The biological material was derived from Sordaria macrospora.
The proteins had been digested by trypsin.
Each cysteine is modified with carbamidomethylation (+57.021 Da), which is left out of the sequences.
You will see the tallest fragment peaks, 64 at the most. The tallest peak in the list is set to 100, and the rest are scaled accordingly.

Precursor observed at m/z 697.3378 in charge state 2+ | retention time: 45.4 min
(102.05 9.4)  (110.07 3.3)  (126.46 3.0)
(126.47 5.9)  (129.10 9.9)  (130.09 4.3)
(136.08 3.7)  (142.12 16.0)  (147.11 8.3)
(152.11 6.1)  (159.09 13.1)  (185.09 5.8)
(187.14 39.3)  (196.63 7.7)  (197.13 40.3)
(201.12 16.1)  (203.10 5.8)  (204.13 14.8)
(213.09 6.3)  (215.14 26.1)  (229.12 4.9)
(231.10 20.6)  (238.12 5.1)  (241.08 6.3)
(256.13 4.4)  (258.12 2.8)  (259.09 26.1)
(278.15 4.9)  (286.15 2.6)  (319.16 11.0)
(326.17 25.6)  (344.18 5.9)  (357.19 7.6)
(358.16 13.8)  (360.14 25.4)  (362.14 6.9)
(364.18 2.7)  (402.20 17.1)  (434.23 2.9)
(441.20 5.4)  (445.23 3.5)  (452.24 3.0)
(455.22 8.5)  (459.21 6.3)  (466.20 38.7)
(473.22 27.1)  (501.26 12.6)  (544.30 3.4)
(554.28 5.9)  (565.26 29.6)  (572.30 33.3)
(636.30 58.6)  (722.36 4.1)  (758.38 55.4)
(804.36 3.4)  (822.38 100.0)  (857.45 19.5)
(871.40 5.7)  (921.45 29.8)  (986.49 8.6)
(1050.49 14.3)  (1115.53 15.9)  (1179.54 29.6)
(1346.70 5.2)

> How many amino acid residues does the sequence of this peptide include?
The peptide has 12 residues.

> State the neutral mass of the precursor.
1392.661 Da, which is the difference m/z − 1.00728 multiplied by 2.

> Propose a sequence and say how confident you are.
LTEEVWAVM[Oxidation]DGK - confident, 99%

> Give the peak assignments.
- 822.38: y7
- 636.30: y6
- 758.38: y7-CH4SO
- 197.13: b2-H2O
- 187.14: a2
- 466.20: y4
- 572.30: y6-CH4SO
- 921.45: y8
- 565.26: y5
- 1179.54: y10
- 473.22: b4
- 215.14: b2
- 259.09: int. EE
- 326.17: b3-H2O
- 360.14: int. TEE
- 231.10: int. TE
- 857.45: y8-CH4SO
- 402.20: y4-CH4SO
- 201.12: int. EV-CO
- 1115.53: y10-CH4SO
- 204.13: y2
- 1050.49: y9
- 358.16: int. EEV
- 159.09: Imm-W
- 501.26: y5-CH4SO
- 319.16: y3
- 129.10: y1-H2O
- 102.05: Imm-E
- 986.49: y9-CH4SO
- 455.22: b4-H2O
- 147.11: y1
- 362.14: int. VM[Oxidation]D
- 241.08: int. EE-H2O
- 459.21: int. TEEV
- 213.09: int. TE-H2O
- 344.18: b3
- 554.28: b5-H2O
- 203.10: int. TE-CO
- 229.12: int. EV
- 130.09: y1-NH3
- 258.12: int. WA
- 286.15: int. VW

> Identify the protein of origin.
Elongation factor 3 (SMACR_03040, A0A8S8ZNZ7), residues 971 to 982.